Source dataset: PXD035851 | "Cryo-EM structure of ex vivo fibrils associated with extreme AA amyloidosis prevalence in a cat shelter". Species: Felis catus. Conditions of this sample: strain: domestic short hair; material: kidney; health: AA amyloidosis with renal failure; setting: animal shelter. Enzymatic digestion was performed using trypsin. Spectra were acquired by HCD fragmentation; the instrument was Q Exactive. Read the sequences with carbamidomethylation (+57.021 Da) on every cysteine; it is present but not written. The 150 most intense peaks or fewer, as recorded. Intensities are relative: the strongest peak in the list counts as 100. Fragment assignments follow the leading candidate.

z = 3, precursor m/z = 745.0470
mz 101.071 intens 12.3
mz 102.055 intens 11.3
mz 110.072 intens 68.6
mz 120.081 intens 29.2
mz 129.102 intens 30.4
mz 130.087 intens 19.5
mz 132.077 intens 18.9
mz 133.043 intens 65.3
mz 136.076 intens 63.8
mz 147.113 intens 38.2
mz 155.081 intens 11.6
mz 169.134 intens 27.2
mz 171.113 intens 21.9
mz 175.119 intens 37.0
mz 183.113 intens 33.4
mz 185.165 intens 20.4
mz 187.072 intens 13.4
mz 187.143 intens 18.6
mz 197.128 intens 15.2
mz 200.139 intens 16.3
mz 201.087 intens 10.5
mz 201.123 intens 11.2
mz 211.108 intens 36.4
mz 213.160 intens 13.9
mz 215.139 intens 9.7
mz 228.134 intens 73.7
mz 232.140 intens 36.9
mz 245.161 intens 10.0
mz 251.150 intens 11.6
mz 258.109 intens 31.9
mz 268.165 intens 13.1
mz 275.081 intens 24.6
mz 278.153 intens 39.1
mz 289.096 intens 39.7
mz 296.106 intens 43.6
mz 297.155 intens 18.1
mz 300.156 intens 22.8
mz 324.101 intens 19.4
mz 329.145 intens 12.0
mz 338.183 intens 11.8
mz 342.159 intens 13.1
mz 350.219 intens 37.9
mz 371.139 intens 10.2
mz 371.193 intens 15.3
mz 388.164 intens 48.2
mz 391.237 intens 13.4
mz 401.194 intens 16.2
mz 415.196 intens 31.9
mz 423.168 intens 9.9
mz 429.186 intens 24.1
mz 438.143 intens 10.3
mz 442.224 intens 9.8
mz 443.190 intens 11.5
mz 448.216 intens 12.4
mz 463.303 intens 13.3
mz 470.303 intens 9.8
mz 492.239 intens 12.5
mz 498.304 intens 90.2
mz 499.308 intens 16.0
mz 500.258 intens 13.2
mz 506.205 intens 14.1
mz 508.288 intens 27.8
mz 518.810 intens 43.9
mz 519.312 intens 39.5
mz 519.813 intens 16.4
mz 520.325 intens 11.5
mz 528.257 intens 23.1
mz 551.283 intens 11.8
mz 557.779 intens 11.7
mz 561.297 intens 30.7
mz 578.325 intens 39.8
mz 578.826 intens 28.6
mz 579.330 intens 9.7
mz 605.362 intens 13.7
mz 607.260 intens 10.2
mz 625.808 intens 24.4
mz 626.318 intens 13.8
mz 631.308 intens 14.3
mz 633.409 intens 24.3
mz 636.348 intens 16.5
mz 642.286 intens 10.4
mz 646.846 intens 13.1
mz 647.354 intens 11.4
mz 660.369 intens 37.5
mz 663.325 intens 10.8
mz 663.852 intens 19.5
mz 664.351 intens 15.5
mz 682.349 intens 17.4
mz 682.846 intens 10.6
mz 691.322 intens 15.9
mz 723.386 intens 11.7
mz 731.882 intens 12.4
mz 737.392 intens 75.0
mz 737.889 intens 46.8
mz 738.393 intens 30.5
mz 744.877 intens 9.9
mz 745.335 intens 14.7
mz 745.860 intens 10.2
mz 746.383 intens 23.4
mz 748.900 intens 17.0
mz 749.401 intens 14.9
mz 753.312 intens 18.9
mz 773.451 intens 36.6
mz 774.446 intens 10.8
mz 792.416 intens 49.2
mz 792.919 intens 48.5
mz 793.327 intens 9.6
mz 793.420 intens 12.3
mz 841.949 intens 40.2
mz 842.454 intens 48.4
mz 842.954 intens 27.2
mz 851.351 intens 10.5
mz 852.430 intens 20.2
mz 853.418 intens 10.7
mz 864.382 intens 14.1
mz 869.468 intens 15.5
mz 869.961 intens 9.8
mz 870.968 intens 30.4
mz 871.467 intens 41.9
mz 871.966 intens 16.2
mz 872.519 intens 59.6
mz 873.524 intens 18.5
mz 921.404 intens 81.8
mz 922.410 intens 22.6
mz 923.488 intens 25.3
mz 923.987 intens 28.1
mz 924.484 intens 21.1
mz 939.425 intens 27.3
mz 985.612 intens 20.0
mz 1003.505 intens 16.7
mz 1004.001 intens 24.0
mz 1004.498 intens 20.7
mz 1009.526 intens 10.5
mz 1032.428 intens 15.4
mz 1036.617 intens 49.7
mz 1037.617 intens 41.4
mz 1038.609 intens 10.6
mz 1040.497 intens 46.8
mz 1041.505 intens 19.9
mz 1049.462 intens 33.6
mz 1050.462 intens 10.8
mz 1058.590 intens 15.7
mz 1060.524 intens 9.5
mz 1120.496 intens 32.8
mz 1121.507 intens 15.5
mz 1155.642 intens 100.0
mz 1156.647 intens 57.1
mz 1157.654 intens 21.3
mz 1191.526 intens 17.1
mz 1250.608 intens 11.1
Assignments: [(1155.642, "y10"), (228.134, "b2"), (110.072, "immonium H"), (133.043, "immonium C(cam)"), (136.076, "immonium Y"), (1156.647, "y10 13C"), (792.416, "y14++"), (792.919, "y14++ 13C"), (842.454, "y15++ 13C"), (388.164, "b3"), (841.949, "y15++"), (578.325, "y10++"), (278.153, "y2"), (147.113, "y1"), (211.108, "b2-NH3"), (129.102, "y1-H2O"), (120.081, "immonium F"), (578.826, "y10++ 13C"), (923.987, "y16++ 13C"), (842.954, "y15++ 13C2"), (923.488, "y16++"), (429.186, "int(SGFH)"), (1004.001, "y17++ 13C"), (1157.654, "y10 13C2"), (924.484, "y16++ 13C2"), (1004.498, "y17++ 13C2"), (130.087, "y1-NH3"), (748.900, "y13++"), (1003.505, "y17++"), (200.139, "a2"), (1058.590, "y9"), (749.401, "y13++ 13C"), (391.237, "y3"), (101.071, "immonium Q"), (793.420, "y14++ 13C2"), (551.283, "int(PPQID)"), (438.143, "int(NCY)"), (371.139, "b3-NH3"), (423.168, "int(CYV)"), (579.330, "y10++ 13C2"), (1060.524, "y18++")]
Peptide call: LNCYVSGFHPPQIDITLMK (almost certain, 99%)
Modified residues: only the fixed ones
Elemental formula: C101H157N25O28S2
Precursor error: +5.4 ppm
Bonds covered: 11 of 18
Source protein: Beta-2-microglobulin (B2M, Q5MGS7)
Taxon: Felis catus
Peptide ends: one end was not made by the enzyme
Residues the ladder does not order: G7-H9, P11-T16